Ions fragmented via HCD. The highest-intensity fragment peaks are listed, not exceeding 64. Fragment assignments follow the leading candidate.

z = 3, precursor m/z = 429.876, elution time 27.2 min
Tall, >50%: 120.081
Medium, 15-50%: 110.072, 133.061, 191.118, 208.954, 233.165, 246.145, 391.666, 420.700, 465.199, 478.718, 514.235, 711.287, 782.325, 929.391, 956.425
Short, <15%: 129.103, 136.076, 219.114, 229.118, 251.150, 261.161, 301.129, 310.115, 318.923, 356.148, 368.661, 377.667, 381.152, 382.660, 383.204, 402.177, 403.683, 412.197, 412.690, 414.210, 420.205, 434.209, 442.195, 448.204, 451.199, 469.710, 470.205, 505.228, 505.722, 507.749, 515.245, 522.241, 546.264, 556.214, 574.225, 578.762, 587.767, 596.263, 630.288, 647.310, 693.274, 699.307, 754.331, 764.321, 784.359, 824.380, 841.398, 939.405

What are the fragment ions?
133.06 [y1 +N] | 246.15 [y2 +I] | 383.20 [y3 +H] | 546.26 [y4 +Y] | 647.31 [y5 +T] | 841.40 [y7 +GH] | 956.43 [y8 +N(deam)] | 478.72 [y8^2+] | 514.24 [y9^2+ +A] | 587.77 [y10^2+ +F] | 261.16 [b2 +IF] | 229.12 [y2-NH3] | 630.29 [y5-NH3] | 824.38 [y7-NH3] | 412.20 [y7-H2O^2+] | 412.69 [y7-NH3^2+] | 939.41 [y8-NH3] | 469.71 [y8-H2O^2+] | 470.21 [y8-NH3^2+] | 505.23 [y9-H2O^2+] | 505.72 [y9-NH3^2+] | 578.76 [y10-H2O^2+] | 233.17 [a2] | 191.12 [internal FA-CO] | 219.11 [internal FA] | 251.15 [internal HI] | 301.13 [internal YH] | 310.12 [internal N(deam)GH] | 381.15 [internal AN(deam)GH] | 402.18 [internal HTY] | 110.07 [immonium H] | 120.08 [immonium F] | 136.08 [immonium Y]

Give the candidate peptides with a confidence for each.
IFAN(deam)GHTYHIN
Confidence in the match: confident

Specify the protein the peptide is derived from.
Serine/threonine-protein phosphatase 2A 55 kDa regulatory subunit B gamma isoform (PPP2R2C, Q9Y2T4), residues 167 to 177.

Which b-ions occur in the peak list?
b2.

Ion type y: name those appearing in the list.
y1, y2, y3, y4, y5, y7, y8, y9 and y10.